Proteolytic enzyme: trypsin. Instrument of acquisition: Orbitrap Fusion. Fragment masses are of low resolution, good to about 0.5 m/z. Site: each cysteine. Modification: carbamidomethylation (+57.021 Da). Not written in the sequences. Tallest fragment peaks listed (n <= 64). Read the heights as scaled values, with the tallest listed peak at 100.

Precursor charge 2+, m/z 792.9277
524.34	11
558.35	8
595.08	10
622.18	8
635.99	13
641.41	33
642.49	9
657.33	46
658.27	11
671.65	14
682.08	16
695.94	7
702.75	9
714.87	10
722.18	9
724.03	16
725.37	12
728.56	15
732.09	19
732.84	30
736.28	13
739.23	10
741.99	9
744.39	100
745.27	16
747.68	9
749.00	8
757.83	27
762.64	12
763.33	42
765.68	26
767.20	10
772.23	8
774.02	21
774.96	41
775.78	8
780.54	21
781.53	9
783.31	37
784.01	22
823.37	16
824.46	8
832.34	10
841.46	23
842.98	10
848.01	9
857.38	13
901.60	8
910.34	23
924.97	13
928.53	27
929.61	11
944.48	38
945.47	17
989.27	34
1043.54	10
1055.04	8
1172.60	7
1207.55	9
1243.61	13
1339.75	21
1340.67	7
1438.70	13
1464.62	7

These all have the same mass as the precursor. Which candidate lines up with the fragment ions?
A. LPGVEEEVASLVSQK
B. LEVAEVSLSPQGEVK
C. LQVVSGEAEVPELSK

(B)

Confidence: very strong
Peak labels: 744.39: y7, 657.33: y6, 944.48: y9, 641.41: b6, 928.53: b9, 841.46: b8, 784.01: p-H2O++, 1339.75: b13, 945.47: y9 isotope, 823.37: b8-H2O, 745.27: y7 isotope, 1243.61: y12, 1438.70: b14, 857.38: y8, 929.61: b9 isotope, 658.27: y6 isotope, 524.34: b5-H2O, 1043.54: y10, 642.49: b6 isotope, 622.18: y12++, 1340.67: b13 isotope, 1172.60: y11